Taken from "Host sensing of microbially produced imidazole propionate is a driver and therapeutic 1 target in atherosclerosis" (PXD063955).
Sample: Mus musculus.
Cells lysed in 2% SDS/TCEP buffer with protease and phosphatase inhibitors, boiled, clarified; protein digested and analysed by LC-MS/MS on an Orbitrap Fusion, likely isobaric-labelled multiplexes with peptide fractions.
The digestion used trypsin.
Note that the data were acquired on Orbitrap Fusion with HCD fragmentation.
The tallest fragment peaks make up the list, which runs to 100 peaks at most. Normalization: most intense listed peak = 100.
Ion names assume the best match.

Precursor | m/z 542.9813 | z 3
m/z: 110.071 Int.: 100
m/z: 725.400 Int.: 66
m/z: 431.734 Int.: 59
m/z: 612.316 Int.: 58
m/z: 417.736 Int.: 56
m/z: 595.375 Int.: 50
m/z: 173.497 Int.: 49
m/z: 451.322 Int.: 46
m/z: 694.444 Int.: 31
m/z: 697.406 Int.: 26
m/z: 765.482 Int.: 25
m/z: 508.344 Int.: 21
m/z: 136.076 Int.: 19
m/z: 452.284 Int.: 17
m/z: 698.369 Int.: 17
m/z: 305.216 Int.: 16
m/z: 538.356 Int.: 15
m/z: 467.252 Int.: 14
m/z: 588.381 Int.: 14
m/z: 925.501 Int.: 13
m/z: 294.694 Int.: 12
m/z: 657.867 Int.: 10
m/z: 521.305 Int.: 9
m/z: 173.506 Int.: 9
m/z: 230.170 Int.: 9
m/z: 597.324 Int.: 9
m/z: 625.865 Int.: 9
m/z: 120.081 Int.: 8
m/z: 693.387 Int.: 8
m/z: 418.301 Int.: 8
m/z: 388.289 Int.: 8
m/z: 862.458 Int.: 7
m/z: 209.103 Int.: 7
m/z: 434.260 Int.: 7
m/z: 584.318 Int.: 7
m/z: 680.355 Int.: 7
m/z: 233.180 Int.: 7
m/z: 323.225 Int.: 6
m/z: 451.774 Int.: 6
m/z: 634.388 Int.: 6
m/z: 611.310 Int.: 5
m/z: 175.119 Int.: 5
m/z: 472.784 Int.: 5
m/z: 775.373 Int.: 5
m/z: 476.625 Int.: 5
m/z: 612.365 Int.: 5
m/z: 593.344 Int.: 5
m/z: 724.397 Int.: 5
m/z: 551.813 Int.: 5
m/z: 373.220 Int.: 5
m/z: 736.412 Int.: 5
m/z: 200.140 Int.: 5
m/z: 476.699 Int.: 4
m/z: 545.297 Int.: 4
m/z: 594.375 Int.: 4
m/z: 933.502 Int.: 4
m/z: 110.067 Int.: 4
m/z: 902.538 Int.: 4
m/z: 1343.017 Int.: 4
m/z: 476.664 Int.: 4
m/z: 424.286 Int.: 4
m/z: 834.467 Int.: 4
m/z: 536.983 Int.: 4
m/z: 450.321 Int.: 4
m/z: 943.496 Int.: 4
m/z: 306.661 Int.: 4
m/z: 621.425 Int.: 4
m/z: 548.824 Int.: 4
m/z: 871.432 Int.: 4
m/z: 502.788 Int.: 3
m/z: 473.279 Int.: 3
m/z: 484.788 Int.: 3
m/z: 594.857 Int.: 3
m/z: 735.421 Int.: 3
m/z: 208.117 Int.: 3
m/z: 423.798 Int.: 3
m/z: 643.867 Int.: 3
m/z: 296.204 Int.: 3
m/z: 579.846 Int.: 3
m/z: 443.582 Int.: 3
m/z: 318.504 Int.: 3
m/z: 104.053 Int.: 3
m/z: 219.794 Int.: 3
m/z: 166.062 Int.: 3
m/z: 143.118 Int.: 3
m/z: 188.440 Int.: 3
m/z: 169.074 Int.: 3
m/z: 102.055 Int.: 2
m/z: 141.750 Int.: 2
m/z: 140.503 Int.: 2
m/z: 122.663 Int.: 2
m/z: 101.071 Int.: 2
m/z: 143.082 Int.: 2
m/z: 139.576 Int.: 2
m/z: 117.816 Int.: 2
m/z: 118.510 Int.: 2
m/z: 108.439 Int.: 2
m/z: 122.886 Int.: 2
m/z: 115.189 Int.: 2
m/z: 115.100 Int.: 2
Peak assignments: y1 +K(tmtpro) at 451.322, y2 +S at 538.356, y3 +G at 595.375, y4 +V at 694.444, y5 +A at 765.482, y6 +H at 902.538, y6^2 at 451.774, b1 +(tmtpro)-F at 452.284, b2 +C(cam) at 612.316, b3 +I at 725.400, b4 +H at 862.458, b4^2 at 431.734, b5 +A at 933.502, b5^2 at 467.252, b7^2 +VG at 545.297, a1 at 424.286, a2 at 584.318, a3 at 697.406, a4 at 834.467, prec-18^3 at 536.983, int(HA) at 209.103, imm(H) at 110.071, imm(F) at 120.081, cleaved tag at 305.216
Candidates:
1. (tmtpro)-FC(cam)IHAVGSK(tmtpro) | firm, 99%
Modified residues: a TMTpro tag on the N-terminus, carbamidomethylation on C2 and a TMTpro tag on K9
Elemental formula: C61[13C]14H121N15[15N]4O18S
Calculated mass: 1625.9209 Da
Error: +0.7 ppm
Matched intensity: 54%
Backbone bonds with an ion: 8 of 8
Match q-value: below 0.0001
Organism: Mus musculus
Observed mass: 1625.922 Da
Stretches of unproven order: none